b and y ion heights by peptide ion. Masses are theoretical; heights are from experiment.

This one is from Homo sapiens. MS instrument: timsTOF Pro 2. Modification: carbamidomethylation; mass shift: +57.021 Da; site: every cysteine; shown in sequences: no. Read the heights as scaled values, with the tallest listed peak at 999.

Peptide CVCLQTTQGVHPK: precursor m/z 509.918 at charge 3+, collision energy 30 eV
BEGIN PEAKS
122.586/73 y2++
244.166/950 y2
260.106/763 b2
381.224/625 y3
420.137/999 b3
480.293/593 y4
533.221/690 b4
537.314/463 y5
634.824/552 y11++
661.280/455 b5
665.373/707 y6
691.321/934 b12++
762.327/422 b6
766.421/333 y7
867.468/707 y8
995.527/536 y9
END PEAKS

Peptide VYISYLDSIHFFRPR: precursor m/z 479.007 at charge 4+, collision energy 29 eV
BEGIN PEAKS
263.139/881 b2
530.296/833 y8++
575.341/646 y4
587.809/940 y9++
644.352/999 y10++
722.410/450 y5
725.883/891 y11++
769.399/881 y12++
825.941/803 y13++
859.469/656 y6
1054.546/88 b9
END PEAKS

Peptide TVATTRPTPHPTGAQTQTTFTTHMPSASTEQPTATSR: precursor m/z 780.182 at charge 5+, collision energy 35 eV
BEGIN PEAKS
262.151/242 y2
363.199/164 y3
434.236/700 y4
495.746/454 y9++
535.283/233 y5
632.336/999 y6
666.823/385 y13++
758.897/356 b15++
760.395/373 y7
809.421/385 b16++
889.437/315 y8
975.455/37 y18++
1025.979/311 y19++
1062.569/303 b10
1077.517/258 y10
END PEAKS

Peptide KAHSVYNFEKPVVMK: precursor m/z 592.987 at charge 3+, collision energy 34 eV
BEGIN PEAKS
523.299/960 b5
686.362/794 b6
701.438/538 y6
720.881/307 y12++
830.480/999 y7
947.473/768 b8
END PEAKS

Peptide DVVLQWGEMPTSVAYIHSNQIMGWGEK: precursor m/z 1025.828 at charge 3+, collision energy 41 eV
BEGIN PEAKS
314.171/472 b3
333.177/489 y3
427.255/255 b4
555.314/391 b5
576.278/586 y5
741.393/250 b6
781.875/608 y13++
798.414/386 b7
820.402/266 y7
927.457/516 b8
948.461/690 y8
960.967/255 y17++
963.975/266 b17++
1007.491/54 b18++
1009.494/472 y18++
1058.498/320 b9
1075.014/581 y19++
1128.541/483 b20++
1139.535/548 y20++
1155.550/440 b10
1168.046/451 y21++
1185.083/277 b21++
1261.086/282 y22++
1279.114/999 b23++
1286.595/239 y11
END PEAKS

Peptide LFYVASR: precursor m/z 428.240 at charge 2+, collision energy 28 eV
BEGIN PEAKS
261.160/511 b2
333.188/244 y3
424.223/483 b3
432.257/306 y4
595.320/999 y5
742.388/818 y6
END PEAKS

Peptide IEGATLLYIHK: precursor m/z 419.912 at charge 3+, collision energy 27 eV
BEGIN PEAKS
284.172/311 y2
300.155/424 b3
371.193/329 b4
397.256/435 y3
472.240/337 b5
560.319/340 y4
673.403/999 y5
786.487/384 y6
887.535/443 y7
958.572/234 y8
1015.594/168 y9
END PEAKS

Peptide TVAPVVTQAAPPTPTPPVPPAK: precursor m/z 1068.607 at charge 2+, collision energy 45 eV
BEGIN PEAKS
412.255/999 y4
567.350/986 b6
796.456/649 b8
867.493/999 b9
903.530/924 y9
938.531/612 b10
1198.683/699 y12
1269.720/912 y13
END PEAKS

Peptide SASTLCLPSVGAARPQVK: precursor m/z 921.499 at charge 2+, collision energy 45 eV
BEGIN PEAKS
347.156/999 b4
460.240/882 b5
620.271/532 b6
769.468/117 y7
826.489/597 y8
925.558/934 y9
1012.590/649 y10
1073.530/973 b11
1109.643/298 y11
1222.727/480 y12
1371.705/117 b14
1382.757/610 y13
END PEAKS

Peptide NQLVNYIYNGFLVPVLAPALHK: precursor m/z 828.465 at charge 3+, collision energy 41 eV
BEGIN PEAKS
243.109/380 b2
356.193/350 b3
455.261/393 b4
473.298/406 y9++
565.346/427 y5
569.304/282 b5
636.383/269 y6
732.367/192 b6
749.467/205 y7
845.452/47 b7
848.535/363 y8
945.588/999 y9
1015.067/265 y18++
1044.656/324 y10
1122.558/337 b9
1157.740/235 y11
1179.579/115 b10
1304.809/171 y12
1326.648/329 b11
1439.732/226 b12
END PEAKS

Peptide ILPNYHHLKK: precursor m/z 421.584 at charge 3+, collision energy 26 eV
BEGIN PEAKS
263.179/76 y4++
388.292/517 y3
438.230/999 b7++
518.788/550 y8++
525.351/322 y4
601.334/991 b5
662.410/584 y5
825.473/254 y6
939.516/440 y7
END PEAKS

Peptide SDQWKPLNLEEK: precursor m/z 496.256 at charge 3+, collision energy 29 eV
BEGIN PEAKS
276.155/138 y2
331.125/453 b3
405.198/292 y3
485.782/723 y8++
517.204/536 b4
518.282/304 y4
578.822/392 y9++
632.325/701 y5
642.851/778 y10++
645.299/226 b5
700.364/353 y11++
742.352/524 b6
745.409/270 y6
842.462/999 y7
969.479/254 b8
970.557/458 y8
1156.636/254 y9
END PEAKS